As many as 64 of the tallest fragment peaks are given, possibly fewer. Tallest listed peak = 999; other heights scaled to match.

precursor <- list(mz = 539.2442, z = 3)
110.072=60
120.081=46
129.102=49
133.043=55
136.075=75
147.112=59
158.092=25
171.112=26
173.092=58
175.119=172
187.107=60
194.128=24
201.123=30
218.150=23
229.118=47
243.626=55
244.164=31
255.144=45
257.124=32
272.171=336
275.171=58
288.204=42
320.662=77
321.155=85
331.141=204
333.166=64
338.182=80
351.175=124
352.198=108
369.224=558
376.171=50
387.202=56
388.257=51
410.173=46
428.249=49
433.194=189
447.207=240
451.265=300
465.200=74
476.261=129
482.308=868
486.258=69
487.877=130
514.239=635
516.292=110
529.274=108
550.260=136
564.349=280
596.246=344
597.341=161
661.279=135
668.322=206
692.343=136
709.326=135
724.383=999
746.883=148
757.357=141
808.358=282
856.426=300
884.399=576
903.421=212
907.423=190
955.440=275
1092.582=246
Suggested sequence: HGK[Formyl]YM[Oxidation]AC[Carbamidomethyl]C[Carbamidomethyl]LLYR
Confidence: weak
Close rivals: [Formyl]-HGKYM[Oxidation]AC[Carbamidomethyl]C[Carbamidomethyl]LLYR [very weak]
Peak annotations under the best match: y1 (175.119) | y2 (338.182) | y3 (451.265) | y4 (564.349) | y5 (724.383) | y6 (884.399) | y7 (955.440) | b3 (351.175) | b4 (514.239) | b5 (661.279) | b5²⁺ (331.141) | y1-NH3 (158.092) | y2-NH3 (321.155) | b3-H2O (333.166) | prec²⁺ (808.358) | internal-C[Carbamidomethyl]LL (387.202) | immonium H (110.072) | immonium C(cam) (133.043) | immonium Y (136.075)

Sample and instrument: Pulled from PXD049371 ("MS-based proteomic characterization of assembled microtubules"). The sample was obtained from Bos taurus. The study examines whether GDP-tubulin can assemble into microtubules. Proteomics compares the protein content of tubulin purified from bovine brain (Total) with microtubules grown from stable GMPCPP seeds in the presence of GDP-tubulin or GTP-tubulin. Microtubules pelleted, depolymerized, seeds removed; supernatant or tubulin stacked in NuPAGE gel, in-gel trypsin digestion; nanoLC C18 60 min gradient, Q Exactive HF MS/MS. Experimental condition: material: purified brain tubulin; treatment: none (purified tubulin). The digest was prepared with trypsin. Acquisition instrument: Q Exactive HF.